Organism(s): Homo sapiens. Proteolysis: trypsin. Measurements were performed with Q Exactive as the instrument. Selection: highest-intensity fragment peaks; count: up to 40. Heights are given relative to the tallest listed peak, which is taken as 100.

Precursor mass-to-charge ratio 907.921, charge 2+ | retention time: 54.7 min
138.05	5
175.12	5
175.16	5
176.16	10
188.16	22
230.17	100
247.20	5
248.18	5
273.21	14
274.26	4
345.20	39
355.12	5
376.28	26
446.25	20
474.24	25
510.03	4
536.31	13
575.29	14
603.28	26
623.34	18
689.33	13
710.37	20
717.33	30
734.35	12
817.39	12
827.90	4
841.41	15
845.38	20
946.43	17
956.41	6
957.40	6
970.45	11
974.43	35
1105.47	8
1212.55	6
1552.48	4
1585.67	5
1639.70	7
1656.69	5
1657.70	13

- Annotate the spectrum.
  y1 at 376.28; y2 at 536.31; y3 at 623.34; y4 at 710.37; y5 at 841.41; y6 at 970.45; y8 at 1212.55; b1 at 345.20; b2 at 474.24; b3 at 603.28; b4 at 717.33; b5 at 845.38; b6 at 974.43; b7 at 1105.47; b6-H2O at 956.41; b6-NH3 at 957.40; a2 at 446.25; a3 at 575.29; a4 at 689.33; a5 at 817.39; a6 at 946.43; cleaved tag at 230.17

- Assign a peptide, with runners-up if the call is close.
  (+229.16)-DEENQEMSSC(+57.02)K(+229.16)
Match confidence: high